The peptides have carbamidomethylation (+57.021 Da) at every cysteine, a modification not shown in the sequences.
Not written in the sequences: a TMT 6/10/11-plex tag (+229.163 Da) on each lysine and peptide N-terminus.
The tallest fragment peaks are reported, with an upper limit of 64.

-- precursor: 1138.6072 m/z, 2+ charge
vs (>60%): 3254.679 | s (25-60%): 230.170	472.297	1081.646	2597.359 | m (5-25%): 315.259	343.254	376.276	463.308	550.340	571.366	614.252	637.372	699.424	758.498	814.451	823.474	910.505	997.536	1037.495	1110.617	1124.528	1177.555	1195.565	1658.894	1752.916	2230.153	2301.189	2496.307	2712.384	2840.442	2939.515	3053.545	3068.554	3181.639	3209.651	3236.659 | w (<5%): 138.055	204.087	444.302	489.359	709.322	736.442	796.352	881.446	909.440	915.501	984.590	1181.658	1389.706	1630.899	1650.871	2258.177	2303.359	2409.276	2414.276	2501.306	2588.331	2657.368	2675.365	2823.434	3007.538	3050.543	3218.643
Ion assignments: 376.276 -> y1; 489.359 -> y2; 758.498 -> y5; 984.590 -> y7; 1081.646 -> y8; 709.322 -> b4; 796.352 -> b5; 909.440 -> b6; 1037.495 -> b7; 1124.528 -> b8; 1195.565 -> b9; 1177.555 -> b9-H2O; 881.446 -> a6; 230.170 -> intact tag
Candidates, best first:
  TSMCSIQSAPPEPATLK, near certain, 99%
Mods: only the fixed ones
Formula: C92[13C]8H168N22[15N]2O31S2
Calculated monoisotopic mass: 2275.1958 Da
Intensity explained: 24%
Backbone bonds with an ion: 10 of 16
Species: Homo sapiens
Neutral mass: 2275.200 Da
Order taken from the database: T1-C4, P11-E12, P13-T15

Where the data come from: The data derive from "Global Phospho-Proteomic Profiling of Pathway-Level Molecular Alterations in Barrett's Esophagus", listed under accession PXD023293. Sample organism: Homo sapiens. Sample details: material: esophageal biopsy; multiplexed: Barrett's esophagus, paired adjacent normal and non-Barrett's control biopsies. The proteins underwent trypsin digestion. Mass spectrometer: Q Exactive HF-X. Note that fragments of known charge are reported as if singly charged.